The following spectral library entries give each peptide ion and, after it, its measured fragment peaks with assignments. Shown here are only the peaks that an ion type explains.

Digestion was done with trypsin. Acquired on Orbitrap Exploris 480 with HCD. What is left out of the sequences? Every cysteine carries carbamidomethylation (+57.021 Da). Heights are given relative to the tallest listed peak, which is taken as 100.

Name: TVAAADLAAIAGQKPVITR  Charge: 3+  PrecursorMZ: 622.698
{101.071, 13} <Q immonium>
{173.128, 100} <a2>
{175.119, 10} <y1>
{186.123, 10} <y3-18(2+)>
{201.123, 40} <b2>
{214.118, 35} <int. AAA>
{244.165, 21} <a3>
{272.160, 13} <b3>
{343.196, 5} <b4>
{371.192, 7} <int. AADL>
{585.378, 10} <y5>
{726.930, 6} <y14(2+)>
{762.455, 8} <y15(2+)>
{833.484, 26} <y17(2+)>
{898.550, 16} <y8>
{969.583, 24} <y9>
{1082.676, 10} <y10>
{1153.710, 10} <y11>
{1224.737, 6} <y12>
Posterior probability: 99%

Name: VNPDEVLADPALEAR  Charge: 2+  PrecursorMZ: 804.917
{169.097, 5} <int. PA>
{175.120, 12} <y1>
{185.091, 6} <int. PD-28>
{186.123, 4} <a2>
{197.091, 6} <b2-17>
{201.122, 5} <int. EV-28>
{213.087, 17} <int. PD>
{214.118, 24} <b2>
{229.117, 4} <int. EV>
{246.156, 11} <y2>
{342.129, 53} <int. PDE>
{344.143, 5} <int. DEV>
{375.199, 4} <y3>
{413.206, 12} <y8-17(2+)>
{441.198, 40} <int. PDEV>
{456.173, 6} <int. NPDE>
{538.210, 9} <b5-17>
{554.282, 19} <int. PDEVL>
{555.237, 14} <b5>
{625.316, 8} <int. PDEVLA>
{637.284, 8} <b6-17>
{654.311, 10} <b6>
{656.372, 100} <y6>
{698.360, 21} <y13(2+)>
{771.400, 44} <y7>
{842.435, 74} <y8>
{953.461, 4} <b9>
{955.521, 81} <y9>
{1054.590, 27} <y10>
{1183.637, 14} <y11>
{1298.656, 10} <y12>
{1395.722, 21} <y13>
Posterior probability: 99%

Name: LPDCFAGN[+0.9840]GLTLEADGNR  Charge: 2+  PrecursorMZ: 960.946
{175.118, 23} <y1>
{183.149, 19} <a2>
{211.144, 9} <b2>
{213.087, 11} <int. PD>
{326.171, 17} <b3>
{346.182, 59} <y3>
{373.119, 13} <int. PDC>
{486.203, 17} <b4>
{520.185, 15} <int. PDCF>
{532.246, 29} <y5>
{591.220, 19} <int. PDCFA>
{676.314, 14} <a6>
{704.300, 22} <b6>
{761.336, 13} <b7>
{774.369, 16} <y7>
{875.425, 23} <y8>
{876.356, 33} <b8>
{904.401, 35} <y17(2+)>
{951.952, 15} <precursor-18(2+)>
{952.434, 14} <precursor-17(2+)>
{988.511, 14} <y9>
{1045.528, 69} <y10>
{1129.515, 10} <b11-18>
{1160.555, 40} <y11>
{1217.573, 100} <y12>
{1242.606, 8} <b12-18>
{1288.611, 78} <y13>
{1435.673, 30} <y14>
{1595.715, 14} <y15>
{1710.747, 17} <y16>
Posterior probability: 99%